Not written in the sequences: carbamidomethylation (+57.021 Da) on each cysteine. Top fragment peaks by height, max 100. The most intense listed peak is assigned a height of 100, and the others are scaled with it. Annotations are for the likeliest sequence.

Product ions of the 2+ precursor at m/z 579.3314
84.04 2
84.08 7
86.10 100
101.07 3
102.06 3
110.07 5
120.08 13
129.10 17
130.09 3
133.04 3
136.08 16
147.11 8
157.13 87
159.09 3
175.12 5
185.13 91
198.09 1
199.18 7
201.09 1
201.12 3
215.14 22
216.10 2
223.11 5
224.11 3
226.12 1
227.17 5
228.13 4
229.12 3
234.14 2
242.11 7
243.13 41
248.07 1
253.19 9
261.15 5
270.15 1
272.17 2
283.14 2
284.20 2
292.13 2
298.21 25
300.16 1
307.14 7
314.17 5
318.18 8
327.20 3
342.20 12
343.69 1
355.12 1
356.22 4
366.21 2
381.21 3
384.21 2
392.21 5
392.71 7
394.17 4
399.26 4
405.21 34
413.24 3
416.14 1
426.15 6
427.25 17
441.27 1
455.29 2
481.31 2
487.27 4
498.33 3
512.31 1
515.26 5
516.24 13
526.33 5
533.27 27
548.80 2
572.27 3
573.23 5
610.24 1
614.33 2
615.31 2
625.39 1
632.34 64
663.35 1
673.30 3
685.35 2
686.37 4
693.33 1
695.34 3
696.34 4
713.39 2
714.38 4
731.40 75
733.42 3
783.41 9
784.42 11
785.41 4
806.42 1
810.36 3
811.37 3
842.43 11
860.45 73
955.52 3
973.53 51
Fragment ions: 147.11 is y1, 261.15 is y2, 318.18 is y3, 405.21 is y4, 533.27 is y5, 632.34 is y6, 731.40 is y7, 366.21 is y7^2, 860.45 is y8, 973.53 is y9, 487.27 is y9^2, 185.13 is b2, 298.21 is b3, 427.25 is b4, 625.39 is b6, 129.10 is y1-18, 130.09 is y1-17, 515.26 is y5-18, 516.24 is y5-17, 614.33 is y6-18, 615.31 is y6-17, 713.39 is y7-18, 714.38 is y7-17, 842.43 is y8-18, 955.52 is y9-18, 157.13 is a2, 399.26 is a4, 198.09 is internal QS-18, 199.18 is internal LL-28, 201.12 is internal EV-28, 215.14 is internal LE-28, 216.10 is internal QS, 227.17 is internal LL, 228.13 is internal VQ, 229.12 is internal EV, 243.13 is internal LE, 327.20 is internal VVQ, 342.20 is internal LEV, 356.22 is internal LLE, 441.27 is internal LEVV, 455.29 is internal LLEV, 84.04 is imm(E-18), 84.08 is imm(K-17), 86.10 is imm(L/I), 101.07 is imm(Q), 102.06 is imm(E)
Candidates, best first:
1. ALLEVVQSGNK (confidence 0.99)
Chemical formula: C50H88N14O17
Calculated monoisotopic mass: 1156.6452 Da
Share of listed intensity explained: 81%
Bonds covered: 9 of 10
From protein: Proteasome subunit alpha type (NEZAVI_LOCUS2555, A0A9P0E812)
Protein's organism: Nezara viridula

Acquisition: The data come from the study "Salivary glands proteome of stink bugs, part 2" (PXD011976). The sample derives from Nezara viridula. The sample: material: salivary glands; sex and stage: mature female; extract: soluble protein extract, trypsin digest. The digesting enzyme was trypsin. Mass spectrometer used: Q Exactive Plus.